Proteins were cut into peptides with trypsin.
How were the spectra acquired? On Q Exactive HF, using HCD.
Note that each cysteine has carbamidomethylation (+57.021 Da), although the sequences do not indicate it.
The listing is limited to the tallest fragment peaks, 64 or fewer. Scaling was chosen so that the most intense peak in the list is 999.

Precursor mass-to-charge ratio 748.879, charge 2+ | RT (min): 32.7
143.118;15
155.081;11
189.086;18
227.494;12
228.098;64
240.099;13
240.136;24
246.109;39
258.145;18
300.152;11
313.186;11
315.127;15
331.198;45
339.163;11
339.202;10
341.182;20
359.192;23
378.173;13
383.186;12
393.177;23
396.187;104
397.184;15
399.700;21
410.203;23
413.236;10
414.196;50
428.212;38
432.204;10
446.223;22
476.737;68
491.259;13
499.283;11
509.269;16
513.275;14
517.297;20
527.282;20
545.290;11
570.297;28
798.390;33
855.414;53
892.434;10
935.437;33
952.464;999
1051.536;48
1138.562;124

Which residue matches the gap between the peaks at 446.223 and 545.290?
Between the peaks lies a gap of 99.067, matching valine (V), for which the residue mass is 99.068.

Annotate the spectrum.
513.28  y5
570.30  y6
798.39  y8
399.70  y8^2
855.41  y9
428.21  y9^2
952.46  y10
476.74  y10^2
1051.54  y11
1138.56  y12
189.09  b2
246.11  b3
359.19  b4
446.22  b5
545.29  b6
935.44  y10-17
228.10  b3-18
341.18  b4-18
527.28  b6-18
331.20  a4
517.30  a6
155.08  internal PG
240.14  internal GIS-18
258.15  internal GIS
339.16  internal PSGP

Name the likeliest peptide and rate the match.
STGISVPGPMGPSGPR
Probability correct: 0.99
Alternative assignments: none in contention